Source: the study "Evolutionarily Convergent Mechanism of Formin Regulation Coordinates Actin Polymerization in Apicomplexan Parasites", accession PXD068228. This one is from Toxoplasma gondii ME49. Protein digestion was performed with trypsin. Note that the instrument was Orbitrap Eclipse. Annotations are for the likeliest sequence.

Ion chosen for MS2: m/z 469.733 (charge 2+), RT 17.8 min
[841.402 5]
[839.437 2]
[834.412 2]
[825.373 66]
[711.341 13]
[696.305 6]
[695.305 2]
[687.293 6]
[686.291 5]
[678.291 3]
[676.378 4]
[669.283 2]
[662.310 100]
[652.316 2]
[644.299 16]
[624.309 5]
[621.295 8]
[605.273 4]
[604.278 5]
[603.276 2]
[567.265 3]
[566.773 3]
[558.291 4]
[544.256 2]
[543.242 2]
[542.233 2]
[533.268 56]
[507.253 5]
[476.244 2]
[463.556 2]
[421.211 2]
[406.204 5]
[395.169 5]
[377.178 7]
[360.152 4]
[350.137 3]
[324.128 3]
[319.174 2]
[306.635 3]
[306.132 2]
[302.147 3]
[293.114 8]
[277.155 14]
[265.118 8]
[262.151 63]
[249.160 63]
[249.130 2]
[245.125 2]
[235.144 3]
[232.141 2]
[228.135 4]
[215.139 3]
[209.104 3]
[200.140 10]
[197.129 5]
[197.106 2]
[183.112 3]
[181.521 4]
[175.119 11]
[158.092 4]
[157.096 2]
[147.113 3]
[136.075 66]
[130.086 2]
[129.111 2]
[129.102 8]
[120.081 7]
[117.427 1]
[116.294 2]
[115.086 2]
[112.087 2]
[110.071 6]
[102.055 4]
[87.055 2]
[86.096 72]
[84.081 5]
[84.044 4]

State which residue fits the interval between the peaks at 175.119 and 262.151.
With a residue mass of 87.032, serine (S) matches the gap of 87.032.

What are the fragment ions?
175.119 is y_1; 262.151 is y_2; 377.178 is y_3; 476.244 is y_4; 533.268 is y_5; 662.310 is y_6; 825.373 is y_7; 277.155 is b_2; 158.092 is y_1-NH3; 245.125 is y_2-NH3; 360.152 is y_3-NH3; 644.299 is y_6-H2O; 249.160 is a_2; 129.102 is internal GV-CO; 157.096 is internal GV; 265.118 is internal YE-CO; 293.114 is internal YE; 350.137 is internal YEG; 84.044 is immonium E-H2O; 86.096 is immonium L/I; 102.055 is immonium E; 112.087 is immonium R-NH3; 136.075 is immonium Y

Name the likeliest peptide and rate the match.
1) IYEGVDSR [99%]

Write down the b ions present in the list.
b2.

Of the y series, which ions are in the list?
y1, y2, y3, y4, y5, y6 and y7.

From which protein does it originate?
Uncharacterized protein (TGME49_245450, A0A125YKF9), residues 43 to 50.